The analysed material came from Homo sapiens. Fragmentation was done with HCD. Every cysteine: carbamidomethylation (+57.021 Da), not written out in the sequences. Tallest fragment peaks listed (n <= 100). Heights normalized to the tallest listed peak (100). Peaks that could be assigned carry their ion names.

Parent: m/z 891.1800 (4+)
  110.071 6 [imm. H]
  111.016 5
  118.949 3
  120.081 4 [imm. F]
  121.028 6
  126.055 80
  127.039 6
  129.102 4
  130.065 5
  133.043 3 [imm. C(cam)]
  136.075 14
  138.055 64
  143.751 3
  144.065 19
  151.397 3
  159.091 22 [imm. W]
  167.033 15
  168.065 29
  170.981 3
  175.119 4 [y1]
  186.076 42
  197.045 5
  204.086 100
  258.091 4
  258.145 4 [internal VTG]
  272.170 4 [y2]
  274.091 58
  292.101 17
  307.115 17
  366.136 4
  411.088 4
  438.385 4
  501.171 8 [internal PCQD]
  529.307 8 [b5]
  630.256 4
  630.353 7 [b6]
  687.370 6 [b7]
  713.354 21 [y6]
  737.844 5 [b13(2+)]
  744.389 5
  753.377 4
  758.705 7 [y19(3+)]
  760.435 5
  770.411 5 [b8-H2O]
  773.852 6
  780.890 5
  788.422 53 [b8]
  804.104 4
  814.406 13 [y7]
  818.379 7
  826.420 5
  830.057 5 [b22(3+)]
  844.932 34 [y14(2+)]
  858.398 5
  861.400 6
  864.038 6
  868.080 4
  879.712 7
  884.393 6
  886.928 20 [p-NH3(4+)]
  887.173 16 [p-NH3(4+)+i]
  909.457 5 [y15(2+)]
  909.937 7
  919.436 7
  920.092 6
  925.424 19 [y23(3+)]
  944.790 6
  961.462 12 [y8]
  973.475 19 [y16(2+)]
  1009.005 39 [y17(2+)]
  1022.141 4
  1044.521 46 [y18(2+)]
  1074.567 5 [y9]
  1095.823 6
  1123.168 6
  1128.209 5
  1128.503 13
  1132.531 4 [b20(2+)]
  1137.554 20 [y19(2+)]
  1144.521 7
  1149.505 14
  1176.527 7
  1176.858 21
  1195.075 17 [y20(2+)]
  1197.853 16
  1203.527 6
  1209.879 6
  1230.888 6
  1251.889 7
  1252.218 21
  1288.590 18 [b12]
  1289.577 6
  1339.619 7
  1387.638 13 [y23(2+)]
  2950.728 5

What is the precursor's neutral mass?
3560.691 Da, found by subtracting 1.00728 from the m/z and multiplying the difference by 4.

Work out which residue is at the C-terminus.
R, arginine.

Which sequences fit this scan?
RATTVTGTPCQDWAAQEPHRHSIFTPETNPR
ID confidence: 0.99